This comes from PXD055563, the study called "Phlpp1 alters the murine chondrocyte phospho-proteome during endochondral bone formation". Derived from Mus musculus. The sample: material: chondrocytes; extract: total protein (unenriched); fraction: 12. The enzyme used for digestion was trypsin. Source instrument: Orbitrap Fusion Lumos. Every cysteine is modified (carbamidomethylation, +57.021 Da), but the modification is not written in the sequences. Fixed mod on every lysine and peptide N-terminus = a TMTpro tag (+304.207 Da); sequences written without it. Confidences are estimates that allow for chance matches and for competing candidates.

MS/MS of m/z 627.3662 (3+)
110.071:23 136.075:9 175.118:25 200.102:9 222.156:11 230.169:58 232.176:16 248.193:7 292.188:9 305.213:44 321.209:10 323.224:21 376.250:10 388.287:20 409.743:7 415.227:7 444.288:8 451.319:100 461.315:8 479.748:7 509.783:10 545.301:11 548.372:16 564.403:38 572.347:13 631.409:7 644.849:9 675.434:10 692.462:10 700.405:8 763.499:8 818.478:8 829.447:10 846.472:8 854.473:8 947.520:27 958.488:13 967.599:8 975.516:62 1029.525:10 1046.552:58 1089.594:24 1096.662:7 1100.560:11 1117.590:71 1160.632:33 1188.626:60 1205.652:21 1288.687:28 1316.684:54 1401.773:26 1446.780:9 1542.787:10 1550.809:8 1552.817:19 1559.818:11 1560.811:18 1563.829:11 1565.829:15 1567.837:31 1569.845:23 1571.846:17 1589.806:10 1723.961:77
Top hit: RQQEEAAAQLK
Match confidence: 99%
Other contenders: none in contention
Elemental formula: C68[13C]14H140N20[15N]4O25
Monoisotopic mass: 1879.0773 Da
Bond coverage: 8 of 10
Measured neutral mass: 1879.077 Da
Fragment matches:
ion	m/z
int. AQ	200.102
cleaved tag	305.213
b4-NH3++	415.227
y1	451.319
b1	461.315
b5-NH3++	479.748
y2	564.403
b2-NH3	572.347
y3-NH3	675.434
y3	692.462
b3-NH3	700.405
y4	763.499
a4	818.478
b4-NH3	829.447
b4	846.472
a5	947.520
b5-NH3	958.488
b5	975.516
b6-NH3	1029.525
b6	1046.552
a7	1089.594
b7-NH3	1100.560
b7	1117.590
a8	1160.632
b8	1188.626
a9	1288.687
b9	1316.684
y10-H2O	1401.773